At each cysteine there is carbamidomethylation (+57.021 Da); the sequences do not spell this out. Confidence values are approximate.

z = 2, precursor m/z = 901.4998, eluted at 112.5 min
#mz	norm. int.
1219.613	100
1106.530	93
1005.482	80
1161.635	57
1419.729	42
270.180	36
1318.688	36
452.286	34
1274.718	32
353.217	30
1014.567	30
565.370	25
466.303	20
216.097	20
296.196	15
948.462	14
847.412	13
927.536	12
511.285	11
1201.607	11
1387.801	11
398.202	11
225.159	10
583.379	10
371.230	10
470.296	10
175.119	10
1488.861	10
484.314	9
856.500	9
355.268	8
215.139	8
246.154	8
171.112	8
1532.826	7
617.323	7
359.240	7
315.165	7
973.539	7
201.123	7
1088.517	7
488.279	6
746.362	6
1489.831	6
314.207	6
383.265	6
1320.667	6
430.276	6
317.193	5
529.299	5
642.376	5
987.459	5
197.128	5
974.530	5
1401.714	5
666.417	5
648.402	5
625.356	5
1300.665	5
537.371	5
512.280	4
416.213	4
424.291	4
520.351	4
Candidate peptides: {"IGVLTVLTGTTEEEIAR": "99%"}
Elemental formula: C78H136N20O28
Backbone bonds with an ion: 15 of 16
Organism: Bacillus atrophaeus
Residues whose order the peaks leave open: I1-G2
Ion assignments:
- 171.112: b2+
- 175.119: y1+
- 197.128: int. LT-H2O
- 201.123: int. TV
- 215.139: int. LT
- 246.154: y2+
- 270.180: b3+
- 296.196: int. VLT-H2O
- 314.207: int. VLT
- 355.268: a4+
- 359.240: y3+
- 371.230: int. GVLT
- 383.265: b4+
- 466.303: b5-H2O+
- 484.314: b5+
- 488.279: y4+
- 565.370: b6-H2O+
- 583.379: b6+
- 617.323: y5+
- 746.362: y6+
- 847.412: y7+
- 948.462: y8+
- 1005.482: y9+
- 1088.517: y10-H2O+
- 1106.530: y10+
- 1201.607: y11-H2O+
- 1219.613: y11+
- 1300.665: y12-H2O+
- 1318.688: y12+
- 1401.714: y13-H2O+
- 1419.729: y13+
- 1532.826: y14+
Probably mixed in: TNVTLIFSANQALLAAR, charge 2, m/z 902.01; its peaks: b2+ 216.097, b3+ 315.165, y3+ 317.193, b4+ 416.213, y4+ 430.276, b5+ 529.299, b6+ 642.376, y8+ 856.500, y9+ 927.536, y10+ 1014.567, y11+ 1161.635, y12+ 1274.718, y13+ 1387.801

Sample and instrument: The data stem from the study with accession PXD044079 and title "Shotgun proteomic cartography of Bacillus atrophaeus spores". Sample species: Bacillus atrophaeus ATCC 9372. Experimental condition: strain: ATCC 9372; material: spores; extract: SDS-PAGE single band, trypsin digest. Digestion: trypsin. Spectra from Q Exactive HF.